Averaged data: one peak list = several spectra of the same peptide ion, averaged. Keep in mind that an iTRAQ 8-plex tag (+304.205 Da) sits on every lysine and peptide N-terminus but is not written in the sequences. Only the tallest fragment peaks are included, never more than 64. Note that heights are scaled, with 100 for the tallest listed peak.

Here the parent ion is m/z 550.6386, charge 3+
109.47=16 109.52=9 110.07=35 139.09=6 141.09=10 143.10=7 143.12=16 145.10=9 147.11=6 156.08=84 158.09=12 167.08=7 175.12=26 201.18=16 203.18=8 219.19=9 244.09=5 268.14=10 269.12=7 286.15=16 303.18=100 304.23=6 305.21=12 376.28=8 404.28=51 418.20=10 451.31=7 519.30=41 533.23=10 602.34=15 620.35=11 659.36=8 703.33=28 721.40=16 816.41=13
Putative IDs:
* VDTTILGLDDQR (0.99)
Molecular formula: C63[13C]7H120N19[15N]O25 | Monoisotopic mass: 1648.8939 Da | Taxon: Arabidopsis thaliana | Stretches of unproven order: G7-L8
Ions assigned: 175.12 -> y1, 303.18 -> y2, 418.20 -> y3, 533.23 -> y4, 703.33 -> y6, 816.41 -> y7, 404.28 -> b1, 519.30 -> b2, 620.35 -> b3, 721.40 -> b4, 158.09 -> y1-NH3, 286.15 -> y2-NH3, 602.34 -> b3-H2O, 376.28 -> a1, 244.09 -> internal-DQ, 305.21 -> tag ion

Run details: The sample derives from Arabidopsis thaliana. The data were collected using HCD fragmentation.